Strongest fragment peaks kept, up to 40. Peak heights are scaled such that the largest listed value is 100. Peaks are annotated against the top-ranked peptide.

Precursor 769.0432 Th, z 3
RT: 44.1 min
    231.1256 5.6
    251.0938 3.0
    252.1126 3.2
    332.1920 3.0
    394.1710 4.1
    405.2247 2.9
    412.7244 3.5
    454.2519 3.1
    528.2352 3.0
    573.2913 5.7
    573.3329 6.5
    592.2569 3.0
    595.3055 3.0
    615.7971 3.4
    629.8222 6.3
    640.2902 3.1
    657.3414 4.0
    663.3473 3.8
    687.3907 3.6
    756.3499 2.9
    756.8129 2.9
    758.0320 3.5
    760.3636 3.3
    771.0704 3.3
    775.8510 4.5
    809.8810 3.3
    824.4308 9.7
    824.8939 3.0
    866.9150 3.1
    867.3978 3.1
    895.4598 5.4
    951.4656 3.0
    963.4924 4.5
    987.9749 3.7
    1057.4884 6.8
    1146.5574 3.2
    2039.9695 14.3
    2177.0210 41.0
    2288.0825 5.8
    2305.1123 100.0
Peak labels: 332.1920 (y3), 412.7244 (y8++), 573.2913 (y11++), 573.3329 (y6), 615.7971 (b10-NH3++), 629.8222 (y12++), 657.3414 (b5), 687.3907 (y7), 809.8810 (b13++), 824.4308 (y8), 824.8939 (y15++), 866.9150 (b14++), 895.4598 (y9), 2039.9695 (y18), 2177.0210 (y19), 2305.1123 (precursor)
Potential peptides:
- KHDIYVC(+57.02)MISYAHNVAAQGK	99%
Modified residues: carbamidomethylation on C7; Theoretical neutral mass: 2304.1143 Da; Mass error: -2.8 ppm; Cleavages seen: 10 of 19; Precursor neutral mass: 2304.108 Da; Order not shown by the fragments: D3-Y5, V6-M8, S10-Y11, V15-A17, Q18-K20

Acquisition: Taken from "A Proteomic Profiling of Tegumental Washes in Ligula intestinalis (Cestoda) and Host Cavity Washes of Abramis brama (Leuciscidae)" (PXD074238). Recorded for this sample: extract: PBS wash with protease inhibitors. Digestion was done with trypsin. What were the spectra measured on? timsTOF Pro.